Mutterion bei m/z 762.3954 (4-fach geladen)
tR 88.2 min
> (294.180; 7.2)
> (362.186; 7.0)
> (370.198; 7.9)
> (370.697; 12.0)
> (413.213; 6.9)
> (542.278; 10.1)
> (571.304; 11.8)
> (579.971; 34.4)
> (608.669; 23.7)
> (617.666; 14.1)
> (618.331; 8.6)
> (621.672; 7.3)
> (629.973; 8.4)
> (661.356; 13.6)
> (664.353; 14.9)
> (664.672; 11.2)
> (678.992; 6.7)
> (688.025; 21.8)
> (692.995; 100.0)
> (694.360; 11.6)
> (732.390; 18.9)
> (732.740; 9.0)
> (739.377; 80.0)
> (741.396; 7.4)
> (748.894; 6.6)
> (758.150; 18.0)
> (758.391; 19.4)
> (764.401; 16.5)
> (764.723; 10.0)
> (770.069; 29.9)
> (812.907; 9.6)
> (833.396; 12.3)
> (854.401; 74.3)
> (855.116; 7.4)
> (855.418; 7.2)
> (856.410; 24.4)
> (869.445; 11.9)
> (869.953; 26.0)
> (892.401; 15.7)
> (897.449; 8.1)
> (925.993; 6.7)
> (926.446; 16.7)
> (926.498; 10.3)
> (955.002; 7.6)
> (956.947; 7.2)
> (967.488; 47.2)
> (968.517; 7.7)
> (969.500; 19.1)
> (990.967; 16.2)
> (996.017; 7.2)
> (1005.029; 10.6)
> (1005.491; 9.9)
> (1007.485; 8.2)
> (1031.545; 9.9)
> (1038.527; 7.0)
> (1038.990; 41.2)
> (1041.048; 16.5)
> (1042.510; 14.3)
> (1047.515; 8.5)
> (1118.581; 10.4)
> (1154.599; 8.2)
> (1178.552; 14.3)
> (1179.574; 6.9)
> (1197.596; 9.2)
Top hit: (-17.03)-QIHAQEIEELKHANLIGTALDPSNFFK
Assignment confidence: 0.90
Modifications: cyclisation to pyroglutamate on the N-terminus | Measured neutral mass: 3045.552 Da
Assigned peaks: 294.180 (y2), 739.377 (y6), 370.198 (y6(2+)), 854.401 (y7), 967.488 (y8), 1038.527 (y9), 362.186 (b3), 812.907 (b14(2+)), 542.278 (b14(3+)), 869.445 (b15(2+)), 579.971 (b15(3+)), 925.993 (b16(2+)), 617.666 (b16(3+)), 1005.029 (b18(2+)), 1154.599 (b21(2+)), 770.069 (b21(3+)), 1179.574 (y11-NH3), 996.017 (b18-H2O(2+)), 1031.545 (b19-H2O(2+)), 758.150 (parent-NH3(4+)), 926.498 (b16(2+)+i)

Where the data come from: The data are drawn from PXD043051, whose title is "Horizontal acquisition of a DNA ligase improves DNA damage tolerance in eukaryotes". Organism: Adineta vaga. Sample details: material: whole animal soluble protein extract. The peptides come from proteins digested with trypsin. For these measurements the instrument was timsTOF Pro.